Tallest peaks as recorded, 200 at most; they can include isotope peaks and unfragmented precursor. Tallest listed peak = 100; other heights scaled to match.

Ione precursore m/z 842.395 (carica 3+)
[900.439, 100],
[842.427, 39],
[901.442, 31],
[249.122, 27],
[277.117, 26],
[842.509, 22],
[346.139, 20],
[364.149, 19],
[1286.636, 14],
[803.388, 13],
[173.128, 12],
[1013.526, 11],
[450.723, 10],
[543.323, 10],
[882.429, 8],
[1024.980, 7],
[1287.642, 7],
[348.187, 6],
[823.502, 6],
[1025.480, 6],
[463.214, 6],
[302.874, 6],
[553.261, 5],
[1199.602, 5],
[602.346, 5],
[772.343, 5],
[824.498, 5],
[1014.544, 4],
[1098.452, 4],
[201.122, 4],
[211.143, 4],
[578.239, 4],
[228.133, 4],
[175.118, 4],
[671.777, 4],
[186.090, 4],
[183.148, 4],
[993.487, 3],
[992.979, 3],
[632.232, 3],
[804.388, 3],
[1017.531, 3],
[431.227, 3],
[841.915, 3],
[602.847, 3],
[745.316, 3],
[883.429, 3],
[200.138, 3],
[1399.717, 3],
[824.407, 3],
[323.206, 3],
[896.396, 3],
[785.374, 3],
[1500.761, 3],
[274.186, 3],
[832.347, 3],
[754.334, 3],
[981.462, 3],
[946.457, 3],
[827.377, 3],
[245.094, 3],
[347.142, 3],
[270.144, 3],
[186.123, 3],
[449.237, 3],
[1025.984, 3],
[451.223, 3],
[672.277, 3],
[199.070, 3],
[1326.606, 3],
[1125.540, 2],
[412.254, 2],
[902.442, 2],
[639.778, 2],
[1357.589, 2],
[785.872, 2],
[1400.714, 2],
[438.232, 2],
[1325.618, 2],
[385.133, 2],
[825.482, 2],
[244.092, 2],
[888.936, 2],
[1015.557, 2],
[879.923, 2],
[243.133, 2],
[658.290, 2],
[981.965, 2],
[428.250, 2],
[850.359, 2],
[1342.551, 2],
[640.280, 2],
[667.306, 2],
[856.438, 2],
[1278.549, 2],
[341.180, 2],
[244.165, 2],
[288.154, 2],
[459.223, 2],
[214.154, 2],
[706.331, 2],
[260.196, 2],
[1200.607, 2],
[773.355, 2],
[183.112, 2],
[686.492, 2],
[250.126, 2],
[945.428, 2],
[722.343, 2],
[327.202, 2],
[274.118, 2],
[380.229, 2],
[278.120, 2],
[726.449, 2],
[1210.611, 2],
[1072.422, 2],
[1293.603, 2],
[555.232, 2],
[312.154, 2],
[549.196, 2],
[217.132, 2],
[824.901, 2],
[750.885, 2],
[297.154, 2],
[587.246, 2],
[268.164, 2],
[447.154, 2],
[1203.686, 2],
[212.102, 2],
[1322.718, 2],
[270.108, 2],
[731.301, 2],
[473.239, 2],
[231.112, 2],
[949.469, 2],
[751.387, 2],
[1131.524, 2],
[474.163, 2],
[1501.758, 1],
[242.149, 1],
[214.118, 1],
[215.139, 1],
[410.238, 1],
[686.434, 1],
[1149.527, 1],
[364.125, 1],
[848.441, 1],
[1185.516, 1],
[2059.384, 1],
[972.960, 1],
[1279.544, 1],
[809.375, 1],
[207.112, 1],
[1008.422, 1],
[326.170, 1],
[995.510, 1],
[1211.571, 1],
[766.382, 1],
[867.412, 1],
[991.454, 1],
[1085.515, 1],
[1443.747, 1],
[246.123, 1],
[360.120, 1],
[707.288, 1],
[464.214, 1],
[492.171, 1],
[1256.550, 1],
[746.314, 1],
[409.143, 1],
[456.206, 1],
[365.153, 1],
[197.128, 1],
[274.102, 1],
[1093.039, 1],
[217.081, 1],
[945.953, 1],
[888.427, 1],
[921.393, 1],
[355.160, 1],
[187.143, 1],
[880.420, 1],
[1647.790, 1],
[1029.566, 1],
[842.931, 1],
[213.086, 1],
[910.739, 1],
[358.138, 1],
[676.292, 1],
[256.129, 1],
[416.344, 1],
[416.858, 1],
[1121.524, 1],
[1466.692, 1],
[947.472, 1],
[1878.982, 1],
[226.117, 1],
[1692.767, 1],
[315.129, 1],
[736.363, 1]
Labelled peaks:
173.128 internal SI-CO
183.112 internal SI-H2O
183.148 internal LP-CO
187.143 internal TL-CO
197.128 internal TL-H2O
199.070 internal ES-H2O
201.122 internal SI
211.143 internal LP
215.139 internal TL
217.081 internal ES
244.092 internal DQ
246.123 internal SW-CO
249.122 a2
250.126 a2 isotope
270.144 internal SIS-H2O
274.102 internal SAD
274.118 internal SW
277.117 b2
278.120 b2 isotope
288.154 internal SIS
315.129 internal ADQ
323.206 internal PPK
341.180 internal PKD
346.139 b3-H2O
347.142 b3-H2O isotope
348.187 y4
364.149 b3
365.153 b3 isotope
438.232 internal PPKD
450.723 y9++
451.223 y9++ isotope
456.206 internal PKDD
459.223 b4-H2O
463.214 y5
464.214 y5 isotope
492.171 internal DQM(ox)T
553.261 internal PPKDD
578.239 y6
706.331 y7
750.885 y14++
751.387 y14++ isotope
785.374 y8-H2O
803.388 y8
804.388 y8 isotope
824.407 y15++
856.438 y16-CH4SO++
879.923 y16-NH3++
880.420 y16-NH3++ isotope
882.429 y9-H2O
883.429 y9-H2O isotope
888.427 y16++
888.936 y16++ isotope
900.439 y9
901.442 y9 isotope
902.442 y9 2nd isotope
945.953 y17++
946.457 y17++ isotope
949.469 y18-CH4SO++
972.960 y18-NH3++
981.462 y18++
981.965 y18++ isotope
992.979 y19-CH4SO++
993.487 y19-CH4SO++ isotope
995.510 y10-H2O
1013.526 y10
1024.980 y19++
1025.480 y19++ isotope
1025.984 y19++ 2nd isotope
1199.602 y11
1200.607 y11 isotope
1286.636 y12
1287.642 y12 isotope
1399.717 y13
1400.714 y13 isotope
1500.761 y14
1501.758 y14 isotope
1647.790 y15
Rank 1: FESISADQM(ox)TLSWLPPKDDGGSK
Confidence in the match: 0.99
Mods: oxidation on M9 | Explained intensity: 59% | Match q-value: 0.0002 | Protein's organism: Mus musculus | Neutral mass: 2524.163 Da

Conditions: The analysed material came from Mus musculus. Sample details: genotype: wild type; treatment: anti-MCCA antibody pull-down. The protein sample was treated with trypsin for digestion. The measurements used Q Exactive as the mass spectrometer and HCD for fragmentation.